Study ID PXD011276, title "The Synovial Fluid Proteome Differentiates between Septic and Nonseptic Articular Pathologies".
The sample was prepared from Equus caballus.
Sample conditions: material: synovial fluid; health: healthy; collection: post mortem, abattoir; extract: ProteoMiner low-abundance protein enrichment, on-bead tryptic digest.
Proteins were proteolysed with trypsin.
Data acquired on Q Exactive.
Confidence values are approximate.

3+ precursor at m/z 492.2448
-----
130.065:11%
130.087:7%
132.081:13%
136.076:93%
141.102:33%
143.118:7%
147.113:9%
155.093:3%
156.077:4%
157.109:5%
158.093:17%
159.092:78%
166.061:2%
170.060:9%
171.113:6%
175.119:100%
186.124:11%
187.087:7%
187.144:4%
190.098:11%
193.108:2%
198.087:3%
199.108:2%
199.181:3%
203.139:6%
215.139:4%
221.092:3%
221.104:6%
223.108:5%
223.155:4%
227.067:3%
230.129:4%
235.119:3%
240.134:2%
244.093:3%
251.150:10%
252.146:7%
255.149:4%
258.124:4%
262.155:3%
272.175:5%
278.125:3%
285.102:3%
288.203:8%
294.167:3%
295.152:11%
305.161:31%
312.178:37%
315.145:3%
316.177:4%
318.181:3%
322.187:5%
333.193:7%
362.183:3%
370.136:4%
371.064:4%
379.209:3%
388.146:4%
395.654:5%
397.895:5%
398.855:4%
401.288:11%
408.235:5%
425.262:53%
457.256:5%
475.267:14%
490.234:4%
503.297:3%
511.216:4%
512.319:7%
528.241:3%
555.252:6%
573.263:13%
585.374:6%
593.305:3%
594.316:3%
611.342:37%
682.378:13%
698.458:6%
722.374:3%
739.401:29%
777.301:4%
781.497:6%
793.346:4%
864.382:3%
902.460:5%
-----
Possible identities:
1. (+57.02)-KQDGSYGAWLHR (85%)
Modifications: carbamidomethylation on the N-terminus
Calculated monoisotopic mass: 1473.7113 Da
Intensity explained: 61%
Order not fixed by the main ion series: Q2-S5
Fragment ions: 136.076 [imm(Y)]; 157.109 [y1-H2O]; 158.093 [y1-NH3]; 159.092 [imm(W)]; 175.119 [y1]; 186.124 [b1]; 221.092 [int YG]; 223.155 [int LH-CO]; 230.129 [int AW-CO]; 244.093 [int QD]; 251.150 [int LH]; 258.124 [int AW]; 294.167 [y2-H2O]; 295.152 [y2-NH3]; 312.178 [y2]; 315.145 [int GAW]; 388.146 [int QDGS]; 408.235 [y3-NH3]; 425.262 [y3]; 555.252 [b5-H2O]; 573.263 [b5]; 594.316 [y4-NH3]; 611.342 [y4]; 682.378 [y5]; 722.374 [y6-NH3]; 739.401 [y6]; 793.346 [b7]; 864.382 [b8]; 902.460 [y7]